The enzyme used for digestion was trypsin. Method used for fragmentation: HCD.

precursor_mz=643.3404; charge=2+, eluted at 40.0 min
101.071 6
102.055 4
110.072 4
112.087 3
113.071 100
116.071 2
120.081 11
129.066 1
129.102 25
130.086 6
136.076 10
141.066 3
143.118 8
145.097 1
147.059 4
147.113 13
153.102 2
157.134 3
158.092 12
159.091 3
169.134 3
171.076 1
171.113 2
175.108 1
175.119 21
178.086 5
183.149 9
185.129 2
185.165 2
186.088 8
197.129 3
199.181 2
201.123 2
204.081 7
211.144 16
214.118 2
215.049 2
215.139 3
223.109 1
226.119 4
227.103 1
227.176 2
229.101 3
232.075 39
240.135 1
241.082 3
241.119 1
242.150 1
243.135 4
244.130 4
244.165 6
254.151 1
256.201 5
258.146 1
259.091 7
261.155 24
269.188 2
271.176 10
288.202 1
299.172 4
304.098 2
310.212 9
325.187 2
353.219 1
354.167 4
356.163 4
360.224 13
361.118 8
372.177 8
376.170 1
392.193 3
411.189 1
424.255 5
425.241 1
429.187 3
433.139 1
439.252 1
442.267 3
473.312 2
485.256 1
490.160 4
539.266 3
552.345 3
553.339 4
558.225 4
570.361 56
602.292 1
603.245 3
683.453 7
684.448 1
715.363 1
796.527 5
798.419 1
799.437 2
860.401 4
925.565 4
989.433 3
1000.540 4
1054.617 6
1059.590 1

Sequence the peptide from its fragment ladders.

The precursor appears at m/z 643.3404 with charge 2+; its neutral mass is 1284.666 Da.

y ladder from the C-terminus, baseline water + proton = 19.018:
y1 147.113: +128.095 = K
y2 261.155: +114.042 = N
y3 360.224: +99.069 = V
y4 473.312: +113.088 = L/I
y5 570.361: +97.049 = P
y7 796.527: +226.166 = possibly L/I + L/I
y8 925.565: +129.038 = E
y9 1054.617: +129.052 = E
From the last y ion to the intact peptide (MH+): 231.06 = maybe A + C(+57.02); order not shown

b series from the N-terminal end, starting value H+ (1.007):
b2 232.075: +231.068 = maybe A + C(+57.02); order not shown
b3 361.118: +129.043 = E
b4 490.160: +129.042 = E
b5 603.245: +113.085 = L/I

Given the precursor mass, the b ion at 603.245 and the y ion at 570.361 break bonds that are 113.07 apart: L/I

Sequence with mass gaps: [gap 231.068]EELLPLVNK. L stands for leucine or isoleucine, which have the same mass.

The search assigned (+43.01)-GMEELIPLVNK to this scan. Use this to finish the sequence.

(+43.01)-GM accounts for the 231.068 gap (calc. 231.068).
Whole peptide: calculated 1284.675 Da, measured 1284.666.

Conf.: 90%
Peak annotations: 102.055 = immonium E | 129.102 = y1-H2O | 130.086 = y1-NH3 | 147.113 = y1 | 204.081 = a2 | 232.075 = b2 | 244.130 = y2-NH3 | 261.155 = y2 | 310.212 = int. PLV | 354.167 = int. EEL-H2O | 360.224 = y3 | 361.118 = b3 | 372.177 = int. EEL | 424.255 = int. PLVN | 473.312 = y4 | 490.160 = b4 | 553.339 = y5-NH3 | 570.361 = y5 | 603.245 = b5 | 796.527 = y7 | 925.565 = y8 | 1054.617 = y9